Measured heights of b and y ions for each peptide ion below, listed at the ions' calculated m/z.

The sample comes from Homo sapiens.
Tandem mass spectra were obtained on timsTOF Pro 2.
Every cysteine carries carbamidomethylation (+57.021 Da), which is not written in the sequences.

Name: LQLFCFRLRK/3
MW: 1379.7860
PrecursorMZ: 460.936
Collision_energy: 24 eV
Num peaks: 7
242.150 27 b2
355.234 55 b3
440.253 43 y6^2
513.787 47 y7^2
570.329 100 y8^2
617.848 28 b9^2
634.358 66 y9^2

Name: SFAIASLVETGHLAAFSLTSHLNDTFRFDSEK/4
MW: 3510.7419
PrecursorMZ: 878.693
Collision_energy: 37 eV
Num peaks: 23
235.108 61 b2
306.145 100 b3
363.187 54 y3
419.229 62 b4
490.266 46 b5
515.254 14 y8^2
577.298 33 b6
699.375 60 b14^2
734.893 50 b15^2
754.860 50 y12^2
798.376 21 y13^2
848.900 40 y14^2
851.944 45 b17^2
908.486 35 b18^2
918.493 69 b9
1002.525 11 b20^2
1019.541 43 b10
1029.500 30 y8
1058.011 9 y18^2
1093.529 80 y19^2
1144.527 24 y9
1150.071 37 y20^2
1247.111 48 y22^2

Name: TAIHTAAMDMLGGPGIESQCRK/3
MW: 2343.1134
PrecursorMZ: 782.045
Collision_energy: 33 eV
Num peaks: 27
339.671 62 y5^2
404.193 100 y6^2
423.235 35 b4
524.283 34 b5
537.772 19 y9^2
566.282 45 y10^2
591.303 32 y4
594.793 58 y11^2
635.800 4 b13^2
651.335 40 y12^2
666.357 38 b7
716.855 52 y13^2
769.379 26 b16^2
774.369 20 y14^2
807.378 23 y6
875.408 54 y16^2
877.416 36 b18^2
910.926 27 y17^2
912.424 17 b9
961.450 58 y18^2
977.483 26 y8
1021.461 16 b20^2
1043.465 28 b10
1074.536 33 y9
1188.579 19 y11
1213.570 34 b12
1270.592 17 b13

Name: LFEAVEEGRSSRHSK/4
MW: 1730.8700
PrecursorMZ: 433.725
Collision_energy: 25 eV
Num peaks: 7
457.749 80 y8^2
522.271 100 y9^2
586.792 22 y10^2
636.326 63 y11^2
671.845 68 y12^2
701.369 44 y6
736.366 89 y13^2

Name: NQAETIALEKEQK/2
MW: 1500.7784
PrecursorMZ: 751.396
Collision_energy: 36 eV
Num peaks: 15
314.146 76 b3
404.214 91 y3
443.188 100 b4
657.320 68 b6
661.352 43 y5
728.357 50 b7
774.436 57 y6
845.473 93 y7
958.557 35 y8
970.484 60 b9
1059.604 16 y9
1188.647 29 y10
1227.622 14 b11
1259.684 6 y11
1355.680 14 b12

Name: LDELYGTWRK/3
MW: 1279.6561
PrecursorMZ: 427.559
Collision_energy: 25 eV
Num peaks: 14
229.118 3 b2
303.214 10 y2
324.185 16 y5^2
358.161 17 b3
405.716 18 y6^2
462.259 12 y7^2
471.245 8 b4
489.293 7 y3
526.780 13 y8^2
584.293 58 y9^2
590.341 23 y4
647.362 100 y5
810.426 80 y6
923.510 24 y7

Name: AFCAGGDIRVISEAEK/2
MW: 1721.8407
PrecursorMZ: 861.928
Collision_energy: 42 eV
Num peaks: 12
347.193 94 y3
379.143 42 b3
476.235 40 y4
676.351 29 y6
679.250 92 b7
931.521 91 y8
1044.605 69 y9
1047.504 60 b10
1160.588 100 b11
1247.620 65 b12
1376.663 28 b13
1576.742 16 b15

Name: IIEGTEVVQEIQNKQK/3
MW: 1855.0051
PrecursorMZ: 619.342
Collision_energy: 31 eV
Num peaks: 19
356.218 61 b3
403.266 29 y3
517.309 51 y4
557.814 58 y9^2
607.349 76 y10^2
645.368 43 y5
671.870 77 y11^2
722.394 89 y12^2
742.398 50 b7
750.904 70 y13^2
758.452 18 y6
815.426 81 y14^2
855.457 55 b15^2
871.968 100 y15^2
887.495 43 y7
1015.553 44 y8
1114.621 52 y9
1213.690 45 y10
1581.848 29 b14

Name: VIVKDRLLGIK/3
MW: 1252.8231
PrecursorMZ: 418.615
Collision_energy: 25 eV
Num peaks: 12
317.218 20 y3
430.302 34 y4
471.808 37 y8^2
497.824 60 b9^2
521.343 100 y9^2
554.366 54 b10^2
577.885 62 y10^2
699.488 23 y6
814.515 17 y7
942.609 20 y8
994.641 21 b9
1041.678 18 y9

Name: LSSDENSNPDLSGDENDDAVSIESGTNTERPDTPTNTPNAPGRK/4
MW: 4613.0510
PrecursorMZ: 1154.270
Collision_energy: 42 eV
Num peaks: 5
532.225 81 b5
733.300 53 b7
739.421 66 y7
840.469 100 y8
847.343 29 b8

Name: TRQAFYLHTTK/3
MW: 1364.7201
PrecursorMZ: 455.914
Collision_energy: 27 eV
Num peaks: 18
258.156 20 b2
302.664 23 b5^2
349.208 31 y3
381.711 12 y6^2
386.215 26 b3
457.252 67 b4
486.267 33 y4
490.764 22 y8^2
509.267 50 b8^2
559.791 26 b9^2
599.351 30 y5
604.320 100 b5
610.315 31 b10^2
762.414 26 y6
767.383 55 b6
880.468 22 b7
909.483 11 y7
1017.526 13 b8

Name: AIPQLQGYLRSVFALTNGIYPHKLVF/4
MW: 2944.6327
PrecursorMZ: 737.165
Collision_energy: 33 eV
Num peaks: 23
322.200 94 y5^2
370.726 62 y6^2
410.240 28 b4
452.258 49 y7^2
523.324 33 b5
614.346 30 b11^2
643.393 27 y5
644.856 39 y11^2
651.382 22 b6
701.398 39 y12^2
737.414 100 b13^2
740.445 36 y6
772.933 33 b14^2
810.451 29 y14^2
829.475 8 b15^2
903.501 33 y16^2
903.509 28 y7
1073.614 30 y9
1119.625 31 y19^2
1187.657 19 y10
1212.165 25 y21^2
1288.705 4 y11
1473.821 24 b13

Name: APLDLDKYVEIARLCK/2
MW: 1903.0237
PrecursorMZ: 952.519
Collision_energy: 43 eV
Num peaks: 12
397.208 17 b4
420.228 100 y3
576.329 78 y4
625.319 61 b6
647.366 77 y5
753.414 63 b7
760.450 85 y6
889.492 57 y7
988.561 66 y8
1015.546 51 b9
1151.624 58 y9
1279.719 45 y10

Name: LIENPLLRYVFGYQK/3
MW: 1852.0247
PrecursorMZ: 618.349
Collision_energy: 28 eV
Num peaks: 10
356.218 45 b3
438.235 57 y3
495.256 46 y4
556.827 49 b9^2
567.314 49 b5
642.325 44 y5
692.393 6 y11^2
749.414 67 y12^2
813.936 100 y13^2
870.478 49 y14^2